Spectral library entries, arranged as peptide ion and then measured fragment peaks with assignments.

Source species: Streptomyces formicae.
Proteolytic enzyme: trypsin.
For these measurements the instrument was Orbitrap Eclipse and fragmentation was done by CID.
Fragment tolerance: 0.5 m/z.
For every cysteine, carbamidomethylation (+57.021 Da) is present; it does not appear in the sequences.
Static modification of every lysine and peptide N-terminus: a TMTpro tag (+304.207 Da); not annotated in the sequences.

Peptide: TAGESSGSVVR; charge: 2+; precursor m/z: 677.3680
406.28 16 b1
477.30 17 b2
482.19 6
531.79 11
604.33 14 y6
606.44 15
624.73 5
625.29 6
633.40 16
655.41 23
656.29 7
659.34 42
660.39 9
663.41 28 b4
668.41 78 prec-18^2
691.33 32 y7
750.40 6 b5
877.45 25 y9
948.48 42 y10
949.53 5 y10 isotope
963.44 10 b8-18
981.45 10 b8
1049.54 11
1062.54 8 b9-18
1080.53 17 b9
1124.55 20
1179.63 32 b10
1180.56 10 b10 isotope
1192.58 20
1193.59 48
1194.56 13
1195.64 19
1196.57 65
1197.60 86
1198.60 100
1199.60 42
1224.54 5
1225.58 5
1226.58 5
1227.61 5
Conf.: confident, 99%

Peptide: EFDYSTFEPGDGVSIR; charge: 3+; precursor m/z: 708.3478
277.07 7
375.16 11 y3
400.69 30 y8^2
451.28 25
465.17 11 y9^2
506.26 7
515.15 11
531.39 10 y5
588.74 50
589.31 36 y11^2
597.88 18 b7^2
599.29 15
644.28 11
647.79 18
648.84 43
659.50 19
662.26 46 b8^2
662.86 26
667.95 7
671.29 11
673.19 7
673.61 11
677.28 7
682.13 9
690.39 33
691.17 7
696.41 76 b3
699.34 13
730.83 8
800.44 100 y8
801.42 21 y8 isotope
836.89 8
859.43 8 b4
874.92 14 b13^2
875.42 8
929.47 22 y9
930.43 11 y9 isotope
946.38 10 b5
1047.42 23 b6
1323.58 20 b8
Conf.: confident, 99%